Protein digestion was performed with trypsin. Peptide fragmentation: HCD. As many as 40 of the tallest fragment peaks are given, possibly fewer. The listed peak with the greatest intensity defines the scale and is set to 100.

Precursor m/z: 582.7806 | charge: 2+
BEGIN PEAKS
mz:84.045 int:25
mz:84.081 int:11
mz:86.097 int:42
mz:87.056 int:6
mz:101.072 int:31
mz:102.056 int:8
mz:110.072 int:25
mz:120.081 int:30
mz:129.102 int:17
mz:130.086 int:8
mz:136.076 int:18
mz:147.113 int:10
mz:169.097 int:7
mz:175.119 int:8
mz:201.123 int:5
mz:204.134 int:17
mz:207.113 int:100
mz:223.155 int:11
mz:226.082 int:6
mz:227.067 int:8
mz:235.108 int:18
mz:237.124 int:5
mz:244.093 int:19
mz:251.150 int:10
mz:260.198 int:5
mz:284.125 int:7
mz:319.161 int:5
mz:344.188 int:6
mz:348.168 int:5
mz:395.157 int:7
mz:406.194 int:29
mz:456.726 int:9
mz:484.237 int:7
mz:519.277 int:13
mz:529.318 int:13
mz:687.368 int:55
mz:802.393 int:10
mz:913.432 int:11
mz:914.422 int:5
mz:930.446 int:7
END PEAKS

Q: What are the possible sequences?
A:
  SFQDPAISDGK 99%

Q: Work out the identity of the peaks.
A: [(207.113, "a(2)"), (687.368, "y(7)"), (86.097, "immonium L/I"), (101.072, "immonium Q"), (120.081, "immonium F"), (406.194, "y(4)"), (84.045, "immonium Q-NH3"), (244.093, "internal QD"), (235.108, "b(2)"), (204.134, "y(2)"), (129.102, "y(1)-H2O"), (519.277, "y(5)"), (84.081, "immonium K-NH3"), (913.432, "y(9)-NH3"), (802.393, "y(8)"), (147.113, "y(1)"), (456.726, "y(9)-H2O 2+"), (130.086, "y(1)-NH3"), (484.237, "internal PAISD"), (930.446, "y(9)"), (169.097, "internal PA"), (284.125, "internal DPA"), (344.188, "y(7) 2+"), (319.161, "y(3)"), (201.123, "internal IS")]